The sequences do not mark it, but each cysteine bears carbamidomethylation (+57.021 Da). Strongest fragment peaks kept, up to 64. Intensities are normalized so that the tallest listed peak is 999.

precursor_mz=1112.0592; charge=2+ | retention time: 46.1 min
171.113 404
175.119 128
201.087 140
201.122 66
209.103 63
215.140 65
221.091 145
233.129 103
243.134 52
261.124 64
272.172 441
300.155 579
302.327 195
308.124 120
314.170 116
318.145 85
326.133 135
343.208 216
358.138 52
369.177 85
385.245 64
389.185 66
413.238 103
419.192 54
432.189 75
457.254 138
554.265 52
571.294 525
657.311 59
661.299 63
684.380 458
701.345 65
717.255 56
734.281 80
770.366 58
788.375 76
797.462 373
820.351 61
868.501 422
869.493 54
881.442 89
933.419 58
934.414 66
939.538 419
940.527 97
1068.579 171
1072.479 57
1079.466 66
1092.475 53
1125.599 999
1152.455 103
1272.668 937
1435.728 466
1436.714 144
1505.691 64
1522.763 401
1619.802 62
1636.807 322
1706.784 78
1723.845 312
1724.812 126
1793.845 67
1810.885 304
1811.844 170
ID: VAELSSNSYFGEAALLNNAPR [near certain]
Molecular formula: C97H151N27O33; Backbone bonds with an ion: 19 of 20; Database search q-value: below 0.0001; Residues the ladder does not order: V1-A2
Peak assignments:
b2	171.113
y1	175.119
int. AE	201.087
int. LS	201.122
int. EL-28	215.140
int. EL	243.134
y2	272.172
b3	300.155
int. AEL	314.170
y3	343.208
a4	385.245
b4	413.238
y4	457.254
y5-17	554.265
y5	571.294
y6	684.380
b7	701.345
b8-18	770.366
b8	788.375
y7	797.462
y8	868.501
b9-17	934.414
y9	939.538
y10	1068.579
y11	1125.599
y12	1272.668
y13	1435.728
y14	1522.763
y15	1636.807
y16	1723.845
y17-17	1793.845
y17	1810.885

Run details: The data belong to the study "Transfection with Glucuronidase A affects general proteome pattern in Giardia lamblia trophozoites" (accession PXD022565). Sample: Giardia duodenalis assemblage B. Sample details: strain: WBC6; material: trophozoites; genotype: wild type (untransfected); medium: modified TYI-S-33. Peptides were generated by digestion with trypsin. Tandem mass spectra were obtained on Q Exactive HF by means of HCD fragmentation.